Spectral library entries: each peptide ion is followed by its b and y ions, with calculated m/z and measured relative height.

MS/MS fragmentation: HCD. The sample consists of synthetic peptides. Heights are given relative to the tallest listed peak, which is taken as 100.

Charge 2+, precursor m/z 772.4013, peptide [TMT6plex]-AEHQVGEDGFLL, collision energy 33
(245.186 | 6) = y2 / (426.232 | 9) = b6++ / (430.250 | 4) = b2
(490.754 | 14) = b7++ / (548.267 | 27) = b8++ / (567.309 | 13) = b3
(576.778 | 100) = b9++ / (650.312 | 30) = b10++ / (693.345 | 1) = y6
(695.367 | 15) = b4 / (706.854 | 6) = b11++ / (794.436 | 11) = b5
(851.457 | 2) = b6 / (980.500 | 2) = b7 / (1095.527 | 2) = b8
(1152.548 | 3) = b9 / (1299.617 | 3) = b10

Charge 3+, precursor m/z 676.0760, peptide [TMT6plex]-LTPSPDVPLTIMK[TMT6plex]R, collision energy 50
(175.119 | 57) = y1 / (343.254 | 100) = b1 / (444.302 | 96) = b2
(532.377 | 6) = y2 / (544.347 | 14) = y7++ / (593.881 | 6) = y8++
(628.387 | 38) = b4 / (663.417 | 8) = y3 / (776.501 | 3) = y4
(840.466 | 45) = b6 / (842.487 | 3) = y13++ / (877.549 | 8) = y5
(939.535 | 3) = b7 / (990.633 | 5) = y6 / (1087.686 | 22) = y7
(1186.754 | 7) = y8

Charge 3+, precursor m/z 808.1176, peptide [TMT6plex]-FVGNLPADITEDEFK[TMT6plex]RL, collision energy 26
(377.239 | 29) = b1 / (396.768 | 18) = y4++ / (461.290 | 96) = y5++
(476.307 | 29) = b2 / (518.803 | 18) = y6++ / (633.848 | 5) = y8++
(647.371 | 7) = b4 / (690.390 | 100) = y9++ / (747.904 | 7) = y10++
(760.456 | 41) = b5 / (831.949 | 36) = y12++ / (888.491 | 9) = y13++
(945.512 | 5) = y14++ / (974.023 | 34) = y15++ / (1023.557 | 32) = y16++
(1043.572 | 34) = b8 / (1501.774 | 18) = b12

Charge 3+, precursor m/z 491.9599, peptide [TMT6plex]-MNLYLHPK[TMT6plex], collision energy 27
(237.168 | 7) = y2++ / (305.697 | 16) = y3++ / (362.239 | 1) = y4++
(376.276 | 5) = y1 / (473.328 | 100) = y2 / (475.254 | 2) = b2
(501.276 | 33) = b6++ / (588.338 | 10) = b3 / (610.387 | 5) = y3
(751.401 | 15) = b4 / (864.485 | 32) = b5 / (1001.544 | 1) = b6

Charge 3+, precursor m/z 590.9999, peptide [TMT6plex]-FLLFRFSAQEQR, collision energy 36
(175.119 | 92) = y1 / (303.178 | 100) = y2 / (377.239 | 23) = b1
(432.220 | 15) = y3 / (453.792 | 31) = b5++ / (490.323 | 100) = b2
(560.279 | 15) = y4 / (570.842 | 8) = b7++ / (603.407 | 92) = b3
(606.361 | 15) = b8++ / (631.316 | 38) = y5 / (641.339 | 8) = y10++
(670.390 | 54) = b9++ / (697.881 | 15) = y11++ / (718.348 | 38) = y6
(734.911 | 85) = b10++ / (750.475 | 23) = b4 / (798.940 | 38) = b11++
(865.416 | 46) = y7

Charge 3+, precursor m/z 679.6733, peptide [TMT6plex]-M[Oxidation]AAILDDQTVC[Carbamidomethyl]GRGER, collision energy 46
(175.119 | 100) = y1 / (181.095 | 9) = y3++ / (259.146 | 1) = y4++
(287.656 | 8) = y5++ / (304.162 | 7) = y2 / (361.183 | 40) = y3
(367.672 | 6) = y6++ / (377.206 | 14) = b1 / (417.206 | 12) = y7++
(448.243 | 24) = b2 / (467.730 | 7) = y8++ / (517.284 | 3) = y4
(519.280 | 40) = b3 / (531.759 | 64) = y9++ / (574.306 | 7) = y5
(589.273 | 35) = y10++ / (632.364 | 23) = b4 / (646.786 | 5) = y11++
(703.328 | 6) = y12++ / (734.336 | 9) = y6 / (745.448 | 4) = b5
(759.870 | 3) = y13++ / (795.389 | 4) = y14++ / (830.907 | 7) = y15++
(833.405 | 5) = y7 / (934.452 | 3) = y8 / (1062.511 | 4) = y9
(1177.538 | 3) = y10

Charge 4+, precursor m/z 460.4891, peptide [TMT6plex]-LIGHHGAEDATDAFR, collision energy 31
(175.119 | 10) = y1 / (254.629 | 1) = y4++ / (305.153 | 7) = y5++
(322.187 | 17) = y2 / (325.713 | 1) = b4++ / (343.254 | 4) = b1
(348.864 | 3) = b8+++ / (387.207 | 12) = b9+++ / (393.224 | 40) = y3
(394.242 | 14) = b5++ / (422.753 | 19) = b6++ / (444.568 | 1) = b11+++
(456.338 | 3) = b2 / (458.272 | 18) = b7++ / (508.251 | 52) = y4
(513.360 | 9) = b3 / (522.793 | 21) = b8++ / (580.307 | 100) = b9++
(609.299 | 17) = y5 / (615.825 | 27) = b10++ / (650.419 | 24) = b4
(680.336 | 1) = y6 / (723.862 | 3) = b12++ / (787.478 | 3) = b5

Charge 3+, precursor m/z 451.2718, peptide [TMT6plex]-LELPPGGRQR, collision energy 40
(175.119 | 21) = y1 / (303.178 | 5) = y2 / (335.691 | 14) = y6++
(343.254 | 24) = b1 / (384.217 | 24) = y7++ / (440.759 | 4) = y8++
(472.297 | 100) = b2 / (505.281 | 2) = y9++ / (516.300 | 1) = y4
(573.322 | 5) = y5 / (585.381 | 36) = b3 / (589.348 | 1) = b9++
(670.374 | 19) = y6 / (767.427 | 14) = y7 / (880.511 | 2) = y8
(1009.554 | 1) = y9

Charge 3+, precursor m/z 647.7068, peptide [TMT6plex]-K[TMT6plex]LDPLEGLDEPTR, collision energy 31
(175.119 | 2) = y1 / (350.760 | 1) = b2++ / (373.219 | 5) = y3
(408.273 | 100) = b3++ / (456.800 | 1) = b4++ / (502.262 | 11) = y4
(513.342 | 4) = b5++ / (577.863 | 5) = b6++ / (606.374 | 3) = b7++
(662.916 | 2) = b8++ / (720.429 | 18) = b9++ / (784.950 | 7) = b10++
(787.394 | 3) = y7 / (815.539 | 2) = b3 / (884.001 | 1) = b12++
(916.437 | 3) = y8 / (1126.574 | 31) = y10

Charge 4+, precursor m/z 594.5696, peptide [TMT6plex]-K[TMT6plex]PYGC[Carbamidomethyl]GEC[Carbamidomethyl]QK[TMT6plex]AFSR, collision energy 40
(175.119 | 47) = y1 / (262.151 | 10) = y2 / (294.218 | 69) = b1++
(342.744 | 6) = b2++ / (409.219 | 10) = y3 / (419.261 | 4) = y5++
(424.276 | 11) = b3++ / (452.786 | 14) = b4++ / (480.257 | 18) = y4
(483.290 | 4) = y6++ / (532.802 | 17) = b5++ / (561.312 | 19) = b6++
(563.305 | 21) = y7++ / (587.428 | 28) = b1 / (596.950 | 2) = y13+++
(625.834 | 38) = b7++ / (627.827 | 2) = y8++ / (632.674 | 26) = b10+++
(656.337 | 30) = y9++ / (705.376 | 8) = b12+++ / (705.849 | 10) = b8++
(734.387 | 23) = b13+++ / (736.353 | 11) = y10++ / (764.864 | 32) = y11++
(769.878 | 9) = b9++ / (837.514 | 4) = y5 / (846.395 | 26) = y12++
(894.922 | 100) = y13++ / (1125.604 | 5) = y7 / (1250.660 | 2) = b7
(1254.646 | 2) = y8 / (1311.668 | 5) = y9 / (1471.698 | 1) = y10
(1528.720 | 7) = y11 / (1691.783 | 2) = y12 / (1788.836 | 5) = y13

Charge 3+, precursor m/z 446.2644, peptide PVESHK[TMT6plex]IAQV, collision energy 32
(118.086 | 11) = y1 / (197.128 | 17) = b2 / (246.145 | 10) = y2
(275.635 | 19) = b5++ / (326.171 | 10) = b3 / (454.264 | 100) = b6++
(462.795 | 7) = y6++ / (506.311 | 8) = y7++ / (510.806 | 30) = b7++
(546.324 | 33) = b8++ / (550.262 | 10) = b5 / (570.832 | 9) = y8++
(610.353 | 6) = b9++ / (620.367 | 16) = y9++